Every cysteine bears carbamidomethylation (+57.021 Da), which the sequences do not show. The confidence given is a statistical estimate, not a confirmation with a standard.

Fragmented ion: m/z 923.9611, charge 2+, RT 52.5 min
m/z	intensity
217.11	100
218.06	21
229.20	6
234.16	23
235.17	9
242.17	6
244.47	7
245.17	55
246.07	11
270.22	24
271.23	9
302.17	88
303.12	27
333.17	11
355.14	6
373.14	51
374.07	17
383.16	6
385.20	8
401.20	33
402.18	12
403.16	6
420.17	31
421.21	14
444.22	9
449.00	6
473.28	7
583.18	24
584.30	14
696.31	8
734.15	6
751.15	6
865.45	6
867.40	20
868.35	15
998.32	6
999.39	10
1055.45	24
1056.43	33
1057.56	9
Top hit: MIGVIDYGMGNLYSVSK
Confidence in the match: high, 99%
Formula: C82H131N19O25S2 | Precursor mass error: +3.9 ppm | Observed mass: 1845.908 Da | Order not fixed by the main ion series: M1-I2, I5-Y7, G10-N11, S16-K17
Fragment assignments:
mz,ion
217.11,a2
234.16,y2
245.17,b2
302.17,b3
333.17,y3
373.14,a4
383.16,b4-18
401.20,b4
420.17,y4
583.18,y5
696.31,y6
867.40,y8
998.32,y9
1055.45,y10

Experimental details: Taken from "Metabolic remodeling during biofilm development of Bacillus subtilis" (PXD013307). Biological source: Bacillus subtilis subsp. subtilis NCIB 3610 = ATCC 6051 = DSM 10. Sample conditions: strain: NCIB 3610; material: pellicle biofilm cells; time: 32 h. Digestion: trypsin. The experiment used HCD for fragmentation. Low-resolution MS/MS; allow 0.5 m/z on fragment masses.